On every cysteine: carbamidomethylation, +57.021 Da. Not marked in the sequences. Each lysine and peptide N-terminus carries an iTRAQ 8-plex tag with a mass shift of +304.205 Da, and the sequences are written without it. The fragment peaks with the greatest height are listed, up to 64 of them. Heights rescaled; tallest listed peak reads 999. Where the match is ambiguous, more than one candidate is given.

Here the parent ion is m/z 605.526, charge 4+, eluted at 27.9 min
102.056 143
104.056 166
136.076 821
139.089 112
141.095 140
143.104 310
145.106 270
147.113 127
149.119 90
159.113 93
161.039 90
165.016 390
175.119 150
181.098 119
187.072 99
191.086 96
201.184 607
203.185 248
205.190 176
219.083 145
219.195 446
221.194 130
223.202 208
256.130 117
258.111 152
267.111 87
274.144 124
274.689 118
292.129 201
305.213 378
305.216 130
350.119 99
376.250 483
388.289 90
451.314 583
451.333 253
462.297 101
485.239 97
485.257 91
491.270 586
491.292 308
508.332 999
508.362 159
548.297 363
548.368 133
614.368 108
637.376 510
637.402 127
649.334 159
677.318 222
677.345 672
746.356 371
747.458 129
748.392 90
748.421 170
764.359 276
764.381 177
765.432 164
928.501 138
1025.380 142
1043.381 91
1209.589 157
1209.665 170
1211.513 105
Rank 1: ADGESCSVSM(+15.99)M(+15.99)YQEGK, very high
Chemical formula: C84[13C]14H159N25[15N]2O37S3; Calculated monoisotopic mass: 2418.0963 Da; Matched intensity: 45%; Bonds covered: 10 of 15; Protein match: Serpin family C member 1 (SERPINC1, A0ABI7WBG2); Location: 319-334; Species: Felis catus
Assigned peaks:
ion	m/z
y2	508.332
immonium Y	136.076
b4	677.345
b2	491.270
y1	451.314
y3	637.376
b1	376.250
cleaved tag	305.213
b5-H2O	746.356
b3	548.297
int YQ	292.129
b5	764.381
y4-NH3	748.421
y4	765.432
y5	928.501
int GE	187.072

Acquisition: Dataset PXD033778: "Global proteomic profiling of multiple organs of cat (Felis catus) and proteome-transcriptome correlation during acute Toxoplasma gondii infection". Sample origin: Felis catus. Sample conditions: time: 7 days post-infection. For digestion, trypsin was used. MS used: TripleTOF 5600.